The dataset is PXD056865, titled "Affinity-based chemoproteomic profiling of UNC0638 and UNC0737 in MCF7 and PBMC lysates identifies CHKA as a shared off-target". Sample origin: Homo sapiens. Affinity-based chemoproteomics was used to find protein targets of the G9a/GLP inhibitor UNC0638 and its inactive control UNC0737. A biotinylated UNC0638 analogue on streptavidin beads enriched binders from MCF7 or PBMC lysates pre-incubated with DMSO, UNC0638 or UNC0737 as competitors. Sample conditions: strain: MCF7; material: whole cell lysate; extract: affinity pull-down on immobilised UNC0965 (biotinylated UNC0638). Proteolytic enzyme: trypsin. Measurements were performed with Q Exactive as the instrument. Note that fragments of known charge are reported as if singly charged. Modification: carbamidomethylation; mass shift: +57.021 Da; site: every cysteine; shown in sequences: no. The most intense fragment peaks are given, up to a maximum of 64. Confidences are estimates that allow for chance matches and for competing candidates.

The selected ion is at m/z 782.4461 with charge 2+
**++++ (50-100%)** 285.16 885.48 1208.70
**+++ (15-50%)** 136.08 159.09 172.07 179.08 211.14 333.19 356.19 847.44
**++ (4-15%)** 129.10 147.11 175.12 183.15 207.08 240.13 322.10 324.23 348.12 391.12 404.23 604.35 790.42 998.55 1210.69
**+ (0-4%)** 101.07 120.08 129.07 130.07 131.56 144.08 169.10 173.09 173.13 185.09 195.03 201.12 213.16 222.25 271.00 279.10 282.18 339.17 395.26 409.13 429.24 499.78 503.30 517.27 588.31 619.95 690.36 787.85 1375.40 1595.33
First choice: [+43.0058]-QLAPLLPSLAPSSAR
Conf.: 90%
Modified residues: carbamylation on the N-terminus; Formula: C69H118N20O21; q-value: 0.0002; Order taken from the database: P4-L6, P7-L9, P11-S12, S13-A14
Peak identities:
Imm-Q 101.07
a1+ 144.08
AP internal 169.10
b1+ 172.07
SL-CO internal 173.13
y1+ 175.12
PL-CO internal 183.15
PS internal 185.09
SL internal 201.12
PL internal 211.14
LAP internal 282.18
b2+ 285.16
PLL internal 324.23
y3+ 333.19
b3-NH3+ 339.17
b3+ 356.19
LAPL internal 395.26
y5+ 517.27
y6+ 588.31
y9+ 885.48
y12+ 1208.70